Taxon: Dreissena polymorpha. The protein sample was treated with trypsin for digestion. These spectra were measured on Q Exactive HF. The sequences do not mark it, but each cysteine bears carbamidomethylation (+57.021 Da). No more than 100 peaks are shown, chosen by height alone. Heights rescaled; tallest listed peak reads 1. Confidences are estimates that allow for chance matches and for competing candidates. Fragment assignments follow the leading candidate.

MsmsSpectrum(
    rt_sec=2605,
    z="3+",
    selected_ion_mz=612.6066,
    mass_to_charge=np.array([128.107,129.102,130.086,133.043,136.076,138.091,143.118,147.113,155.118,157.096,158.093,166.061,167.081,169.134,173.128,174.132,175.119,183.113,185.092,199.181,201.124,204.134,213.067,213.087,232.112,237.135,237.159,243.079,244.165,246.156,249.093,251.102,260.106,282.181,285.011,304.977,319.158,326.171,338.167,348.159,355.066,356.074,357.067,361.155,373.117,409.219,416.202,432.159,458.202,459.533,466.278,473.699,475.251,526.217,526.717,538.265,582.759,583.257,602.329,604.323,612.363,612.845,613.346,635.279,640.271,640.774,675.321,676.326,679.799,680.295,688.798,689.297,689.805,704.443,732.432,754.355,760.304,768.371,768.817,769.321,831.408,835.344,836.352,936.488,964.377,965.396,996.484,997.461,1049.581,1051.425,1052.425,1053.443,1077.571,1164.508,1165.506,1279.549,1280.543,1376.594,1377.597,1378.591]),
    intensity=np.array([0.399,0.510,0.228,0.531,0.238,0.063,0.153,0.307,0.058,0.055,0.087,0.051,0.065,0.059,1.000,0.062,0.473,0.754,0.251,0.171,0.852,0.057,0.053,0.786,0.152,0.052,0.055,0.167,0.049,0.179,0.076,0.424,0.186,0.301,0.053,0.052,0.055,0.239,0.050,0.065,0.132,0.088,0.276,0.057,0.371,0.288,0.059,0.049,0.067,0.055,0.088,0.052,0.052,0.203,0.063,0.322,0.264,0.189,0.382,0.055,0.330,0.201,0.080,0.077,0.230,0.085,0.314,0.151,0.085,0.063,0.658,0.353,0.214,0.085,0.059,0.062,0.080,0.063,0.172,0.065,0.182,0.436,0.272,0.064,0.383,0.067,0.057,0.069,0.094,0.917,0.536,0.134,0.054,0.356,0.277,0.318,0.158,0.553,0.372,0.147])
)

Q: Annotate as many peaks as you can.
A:
mz,ion
133.043,immonium C(cam)
136.076,immonium Y
158.093,y1-NH3
173.128,a2
174.132,a2 isotope
175.119,y1
183.113,b2-H2O
185.092,PD-CO internal
201.124,b2
213.087,PD internal
232.112,VC-CO internal
246.156,y2
260.106,VC internal
282.181,b3-H2O
326.171,PDL internal
338.167,y5++
361.155,TVC internal
373.117,CPD internal
409.219,y3
473.699,y7-H2O++
526.217,y8++
526.717,y8++ isotope
538.265,y4
582.759,y9++
583.257,y9++ isotope
640.271,y10++
640.774,y10++ isotope
675.321,y5
676.326,y5 isotope
679.799,y11-H2O++
680.295,y11-H2O++ isotope
688.798,y11++
689.297,y11++ isotope
760.304,y12-NH3++
768.817,y12++
769.321,y12++ isotope
835.344,y6
836.352,y6 isotope
1051.425,y8
1052.425,y8 isotope
1164.508,y9
1165.506,y9 isotope
1279.549,y10
1280.543,y10 isotope
1376.594,y11
1377.597,y11 isotope
1378.591,y11 2nd isotope

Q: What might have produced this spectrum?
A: VTVCPDLSECHEYAR (confidence 99%)

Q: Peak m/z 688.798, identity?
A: The peak at m/z 688.798 belongs to y11++, i.e. the last 11 residues (PDLSECHEYAR), charge 2+.

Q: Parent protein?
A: Thrombospondin (DPMN_108994, A0A9D4QLI8), residues 481 to 495.